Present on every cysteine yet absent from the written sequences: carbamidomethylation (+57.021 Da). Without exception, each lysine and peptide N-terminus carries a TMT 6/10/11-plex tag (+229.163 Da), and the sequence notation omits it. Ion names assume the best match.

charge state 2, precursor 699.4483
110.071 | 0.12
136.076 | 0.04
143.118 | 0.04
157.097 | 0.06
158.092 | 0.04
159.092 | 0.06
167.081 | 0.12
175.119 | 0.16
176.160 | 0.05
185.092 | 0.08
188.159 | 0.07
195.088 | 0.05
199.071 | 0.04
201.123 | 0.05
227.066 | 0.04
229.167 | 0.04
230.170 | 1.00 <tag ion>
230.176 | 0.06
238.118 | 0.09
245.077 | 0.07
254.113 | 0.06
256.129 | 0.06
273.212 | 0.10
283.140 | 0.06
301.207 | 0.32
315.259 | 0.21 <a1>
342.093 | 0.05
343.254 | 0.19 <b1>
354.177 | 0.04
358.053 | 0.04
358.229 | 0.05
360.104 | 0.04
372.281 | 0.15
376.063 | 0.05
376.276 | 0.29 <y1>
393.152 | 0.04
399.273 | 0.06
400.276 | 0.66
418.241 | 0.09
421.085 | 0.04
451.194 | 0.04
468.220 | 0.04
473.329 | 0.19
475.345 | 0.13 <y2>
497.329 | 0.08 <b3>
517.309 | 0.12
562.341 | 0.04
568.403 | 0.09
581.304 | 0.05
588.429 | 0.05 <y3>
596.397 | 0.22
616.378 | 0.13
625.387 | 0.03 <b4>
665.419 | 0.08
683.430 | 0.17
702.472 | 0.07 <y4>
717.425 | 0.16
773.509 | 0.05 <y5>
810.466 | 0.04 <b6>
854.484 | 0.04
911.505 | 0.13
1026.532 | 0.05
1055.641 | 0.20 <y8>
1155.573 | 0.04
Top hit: LPGQANLVK [0.98]
Monoisotopic mass: 1396.8808 Da; Matched intensity: 33%; Cleavages seen: 7 of 8; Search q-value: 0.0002; Order not fixed by the main ion series: P2-G3
Another precursor seems to contribute: AVPVSPSAVEDDEDEDGHTVVATAR (4+, m/z 699.59): 175.119 -> y1; 400.276 -> b2; 418.241 -> y4; 517.309 -> y5; 596.397 -> b4; 616.378 -> y6; 683.430 -> b5; 717.425 -> y7; 854.484 -> y8; 911.505 -> y9; 1026.532 -> y10; 1155.573 -> y11

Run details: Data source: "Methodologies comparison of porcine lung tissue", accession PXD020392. The sample under study is from Sus scrofa domesticus. Protease: trypsin. Note that the data were acquired on Orbitrap Fusion Lumos with HCD fragmentation.